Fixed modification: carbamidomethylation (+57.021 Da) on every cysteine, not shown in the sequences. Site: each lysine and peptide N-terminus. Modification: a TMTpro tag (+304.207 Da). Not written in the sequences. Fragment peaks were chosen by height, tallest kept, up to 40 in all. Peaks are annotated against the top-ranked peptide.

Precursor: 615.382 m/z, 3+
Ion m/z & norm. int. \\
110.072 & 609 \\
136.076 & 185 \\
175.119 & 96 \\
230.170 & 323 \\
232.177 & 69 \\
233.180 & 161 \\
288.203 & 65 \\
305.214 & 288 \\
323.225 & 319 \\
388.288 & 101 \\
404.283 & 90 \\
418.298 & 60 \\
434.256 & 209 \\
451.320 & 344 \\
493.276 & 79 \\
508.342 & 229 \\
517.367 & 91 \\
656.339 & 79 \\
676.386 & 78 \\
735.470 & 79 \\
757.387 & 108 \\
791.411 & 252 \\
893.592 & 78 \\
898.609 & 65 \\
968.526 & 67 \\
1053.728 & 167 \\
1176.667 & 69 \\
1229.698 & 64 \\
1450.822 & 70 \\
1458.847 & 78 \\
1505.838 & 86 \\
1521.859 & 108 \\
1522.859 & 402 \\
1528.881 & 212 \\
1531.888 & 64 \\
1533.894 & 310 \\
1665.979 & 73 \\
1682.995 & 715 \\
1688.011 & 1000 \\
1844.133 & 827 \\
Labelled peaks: 451.320: y1+ +K, 508.342: y2+ +G, 1053.728: y4+ +LK, 434.256: b1+ +E, 676.386: b3+ +LE, 791.411: b4+ +D, 1844.133: parent+, 305.214: cleaved tag
Best hit: ELEDLKGK [99%]
Mods: only the fixed ones
Formula: C64[13C]21H145N13[15N]6O24
Calculated monoisotopic mass: 1843.1236 Da
Explained intensity: 29%
Backbone bonds with an ion: 5 of 7
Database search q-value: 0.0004
Protein's organism: Python bivittatus
Residues the ladder does not order: L2-E3, L5-K6

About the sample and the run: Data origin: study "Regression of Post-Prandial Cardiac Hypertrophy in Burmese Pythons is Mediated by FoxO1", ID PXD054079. The sample was obtained from Python bivittatus. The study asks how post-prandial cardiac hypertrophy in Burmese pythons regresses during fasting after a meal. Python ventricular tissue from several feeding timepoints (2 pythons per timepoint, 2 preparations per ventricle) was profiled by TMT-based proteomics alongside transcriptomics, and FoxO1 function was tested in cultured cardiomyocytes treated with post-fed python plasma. The sample: material: heart ventricle tissue; mixed: pooled feeding timepoints (TMT multiplex). The peptides come from proteins digested with trypsin. What were the spectra measured on? Q Exactive HF-X. The software merged each recognised isotope cluster into one peak at charge 1.